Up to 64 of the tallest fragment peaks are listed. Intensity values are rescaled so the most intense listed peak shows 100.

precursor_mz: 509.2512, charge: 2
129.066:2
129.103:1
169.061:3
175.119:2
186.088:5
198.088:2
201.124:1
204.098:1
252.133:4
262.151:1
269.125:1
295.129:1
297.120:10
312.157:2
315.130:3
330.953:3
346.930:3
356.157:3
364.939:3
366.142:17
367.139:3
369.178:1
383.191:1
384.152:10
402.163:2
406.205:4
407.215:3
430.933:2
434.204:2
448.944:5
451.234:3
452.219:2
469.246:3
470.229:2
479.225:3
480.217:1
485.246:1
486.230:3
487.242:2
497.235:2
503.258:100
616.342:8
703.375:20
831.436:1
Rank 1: Q[Deamidated]GQSLPGSSR
How sure: likely, 75%
Other possibilities: QGQ[Deamidated]SLPGSSR (unlikely, 25%)
Organism: Homo sapiens; Measured neutral mass: 1016.488 Da
Marked peaks (top candidate): y5 (503.258); y7 (703.375); b3-H2O (297.120); b4-H2O (384.152); y6 (616.342); int GQ (186.088); y4 (406.205); y5^2 (252.133); y8-H2O^2 (407.215); b2-H2O (169.061); b3 (315.130); y5-NH3 (486.230); y1 (175.119); b4 (402.163); b5-H2O (497.235); y5-H2O (485.246); y2 (262.151); y8 (831.436); int SL (201.124)

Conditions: The analysed material came from Homo sapiens. Fragmented by HCD.